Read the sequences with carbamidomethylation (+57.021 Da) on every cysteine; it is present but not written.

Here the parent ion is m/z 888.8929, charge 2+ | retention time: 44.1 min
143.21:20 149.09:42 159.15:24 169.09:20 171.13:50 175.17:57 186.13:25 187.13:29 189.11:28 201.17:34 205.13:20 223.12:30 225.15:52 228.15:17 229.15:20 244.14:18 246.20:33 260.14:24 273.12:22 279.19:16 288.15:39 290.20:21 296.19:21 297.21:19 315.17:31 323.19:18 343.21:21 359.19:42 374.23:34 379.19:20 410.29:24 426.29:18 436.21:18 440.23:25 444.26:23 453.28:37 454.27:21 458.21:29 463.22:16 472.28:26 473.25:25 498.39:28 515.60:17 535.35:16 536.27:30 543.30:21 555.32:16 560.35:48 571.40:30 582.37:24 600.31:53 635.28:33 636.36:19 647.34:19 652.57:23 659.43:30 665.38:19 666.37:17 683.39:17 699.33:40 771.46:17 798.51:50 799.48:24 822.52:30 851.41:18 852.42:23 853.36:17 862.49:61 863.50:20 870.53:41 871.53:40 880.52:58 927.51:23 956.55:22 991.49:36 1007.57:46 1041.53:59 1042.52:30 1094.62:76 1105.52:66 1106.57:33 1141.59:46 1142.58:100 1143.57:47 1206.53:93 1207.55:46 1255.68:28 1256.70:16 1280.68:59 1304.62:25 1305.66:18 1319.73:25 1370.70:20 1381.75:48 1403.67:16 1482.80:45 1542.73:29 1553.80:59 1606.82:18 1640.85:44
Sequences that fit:
- VAGDDLTNEYVM[+15.9949]YDR	firm
Modified residues: oxidation on M12 | Formula: C75H113N19O29S | Calculated mass: 1775.7672 Da | Precursor error: +2.3 ppm | Bond coverage: 13 of 14 | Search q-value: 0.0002 | Organism: Trypanosoma brucei
Peaks accounted for: a2 at 143.21, b2 at 171.13, y1 at 175.17, b3 at 228.15, y2-NH3 at 273.12, y2 at 290.20, a4 at 315.17, b4 at 343.21, y3-NH3 at 436.21, b5-H2O at 440.23, y3 at 453.28, b5 at 458.21, a6 at 543.30, b6 at 571.40, y4-H2O at 582.37, y4 at 600.31, y5 at 699.33, y6 at 862.49, y6 13C at 863.50, y7 at 991.49, y8 at 1105.52, y8 13C at 1106.57, y9 at 1206.53, y9 13C at 1207.55, y10 at 1319.73, y13 at 1606.82

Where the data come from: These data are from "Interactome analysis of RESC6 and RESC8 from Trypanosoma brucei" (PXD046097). organism=Trypanosoma brucei. Biotin labelling (100 µM, 20 min), mitochondrial isolation, streptavidin bead pulldown, SDS-aided on-bead precipitation and trypsin digestion; nano-LC on a 65 cm CSH C18 column, Orbitrap Fusion Lumos, DDA with HCD and ion trap MS2. Experimental condition: strain: procyclic form 29-13; material: mitochondrial extract; extract: streptavidin pulldown of biotinylated proteins; genotype: RESC6-TurboID, RESC14 RNAi. Proteins were subjected to digestion with trypsin. Tandem mass spectra were obtained on Orbitrap Fusion Lumos by means of HCD fragmentation. MS2 resolution: low (0.5 m/z tolerance).